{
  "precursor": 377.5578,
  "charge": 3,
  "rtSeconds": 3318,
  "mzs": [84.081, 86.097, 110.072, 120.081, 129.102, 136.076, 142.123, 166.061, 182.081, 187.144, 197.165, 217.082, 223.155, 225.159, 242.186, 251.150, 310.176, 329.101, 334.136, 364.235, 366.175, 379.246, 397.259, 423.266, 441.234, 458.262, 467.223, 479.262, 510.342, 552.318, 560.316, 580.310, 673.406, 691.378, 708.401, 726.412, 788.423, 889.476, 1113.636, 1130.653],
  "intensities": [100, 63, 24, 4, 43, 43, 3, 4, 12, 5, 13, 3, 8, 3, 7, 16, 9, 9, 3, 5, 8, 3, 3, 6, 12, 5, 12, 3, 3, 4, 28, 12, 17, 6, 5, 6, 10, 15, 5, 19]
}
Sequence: KITDIHIKY
Match confidence: 0.99
Other candidates: none
Calculated monoisotopic mass: 1129.6495 Da
Precursor error: +1.8 ppm
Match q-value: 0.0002
Source protein: Intermembrane lipid transfer protein VPS13C (VPS13C, Q709C8)
Position in protein: 197-205
Protein's organism: Homo sapiens
Precursor neutral mass: 1129.652 Da
Order not shown by the fragments: K1-I2
Peak identities: {"84.081": "imm K-NH3", "86.097": "imm L/I", "110.072": "imm H", "136.076": "imm Y", "182.081": "y1", "217.082": "internal TD", "223.155": "internal IH-CO", "225.159": "b2-NH3", "242.186": "b2", "251.150": "internal IH", "310.176": "y2", "364.235": "internal IHI", "366.175": "internal DIH", "379.246": "internal HIK", "423.266": "y3", "441.234": "b4-NH3", "458.262": "b4", "467.223": "internal TDIH", "479.262": "internal DIHI", "560.316": "y4", "673.406": "y5", "691.378": "b6-NH3", "708.401": "b6", "788.423": "y6", "889.476": "y7", "1130.653": "precursor"}

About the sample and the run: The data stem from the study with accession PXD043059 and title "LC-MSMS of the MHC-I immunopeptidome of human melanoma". This one is from Homo sapiens. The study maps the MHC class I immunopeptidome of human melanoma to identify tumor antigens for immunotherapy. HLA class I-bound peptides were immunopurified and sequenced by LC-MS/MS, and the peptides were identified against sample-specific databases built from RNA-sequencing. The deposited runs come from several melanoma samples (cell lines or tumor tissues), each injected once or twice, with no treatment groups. Conditions of this sample: extract: MHC class I immunoprecipitated peptides. These are peptides measured without any protease digest. Instrument of acquisition: orbitrap.